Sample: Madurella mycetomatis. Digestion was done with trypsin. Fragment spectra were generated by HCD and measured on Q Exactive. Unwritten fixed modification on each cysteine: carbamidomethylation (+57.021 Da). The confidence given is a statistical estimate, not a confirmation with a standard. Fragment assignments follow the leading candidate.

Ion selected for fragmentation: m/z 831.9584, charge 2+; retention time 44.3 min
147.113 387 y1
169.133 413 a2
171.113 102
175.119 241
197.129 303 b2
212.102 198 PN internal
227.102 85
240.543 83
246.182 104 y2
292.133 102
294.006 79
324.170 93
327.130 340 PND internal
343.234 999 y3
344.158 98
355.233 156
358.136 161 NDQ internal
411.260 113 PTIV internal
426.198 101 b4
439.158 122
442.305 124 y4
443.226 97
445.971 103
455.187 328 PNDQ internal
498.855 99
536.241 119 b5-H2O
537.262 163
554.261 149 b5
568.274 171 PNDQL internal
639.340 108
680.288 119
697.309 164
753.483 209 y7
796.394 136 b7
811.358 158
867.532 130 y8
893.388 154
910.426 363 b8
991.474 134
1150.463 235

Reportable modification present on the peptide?
No modifications to list.

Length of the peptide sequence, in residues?
Residue count: 15.

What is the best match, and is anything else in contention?
VPNDQLENPTIVPVK (high, 99%)

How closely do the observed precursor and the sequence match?
m/z calculated: 831.9567. Resulting error: +2.1 ppm.

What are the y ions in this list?
y1, y2, y3, y4, y7 and y8.

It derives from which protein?
Ribosome biogenesis protein ERB1 (ERB1, A0A175WGZ1), residues 722 to 736.